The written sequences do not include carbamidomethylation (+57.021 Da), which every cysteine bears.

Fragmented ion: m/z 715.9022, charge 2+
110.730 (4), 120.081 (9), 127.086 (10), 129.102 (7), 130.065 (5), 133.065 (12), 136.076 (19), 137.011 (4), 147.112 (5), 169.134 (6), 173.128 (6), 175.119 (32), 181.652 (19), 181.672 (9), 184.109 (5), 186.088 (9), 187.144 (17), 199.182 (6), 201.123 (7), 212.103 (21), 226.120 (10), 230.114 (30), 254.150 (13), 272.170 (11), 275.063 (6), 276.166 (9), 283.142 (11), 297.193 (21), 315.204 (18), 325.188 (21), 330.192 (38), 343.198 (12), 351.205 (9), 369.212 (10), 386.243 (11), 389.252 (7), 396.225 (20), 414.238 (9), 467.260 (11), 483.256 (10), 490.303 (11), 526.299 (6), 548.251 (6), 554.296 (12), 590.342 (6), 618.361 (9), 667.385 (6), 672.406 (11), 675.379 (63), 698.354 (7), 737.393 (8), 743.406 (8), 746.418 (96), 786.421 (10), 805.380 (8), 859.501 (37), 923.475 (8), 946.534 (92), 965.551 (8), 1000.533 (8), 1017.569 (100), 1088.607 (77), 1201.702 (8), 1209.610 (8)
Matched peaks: y10 at 1017.569 | y7 at 746.418 | y9 at 946.534 | y11 at 1088.607 | y6 at 675.379 | y8 at 859.501 | y1 at 175.119 | b3 at 230.114 | b4-H2O at 325.188 | b3-H2O at 212.103 | b5-H2O at 396.225 | a4 at 315.204 | b4 at 343.198 | b7-H2O at 554.296 | y4 at 490.303 | a5 at 386.243 | b6-H2O at 467.260 | int(GQ) at 186.088 | y2 at 276.166 | b5 at 414.238 | y5 at 618.361 | y12 at 1201.702 | y3 at 389.252 | int(SI) at 201.123 | b8-H2O at 667.385 | int(SI-CO) at 173.128
Possible sequences:
* AGTLAASIAGQTLTR - secure, 99%
Modified residues: none | Chemical formula: C60H107N19O21 | Calculated monoisotopic mass: 1429.7889 Da | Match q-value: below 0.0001 | From protein: Probable conserved transmembrane protein (Rv0180c, O07424) | Residues: 146-160 | Taxon: Mycobacterium tuberculosis | Neutral mass: 1429.790 Da | Order taken from the database: A1-T3

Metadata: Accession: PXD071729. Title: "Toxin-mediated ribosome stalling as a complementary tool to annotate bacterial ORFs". Sample from Mycobacterium tuberculosis H37Rv. Digestion enzyme: trypsin. The spectra were recorded on Orbitrap Eclipse.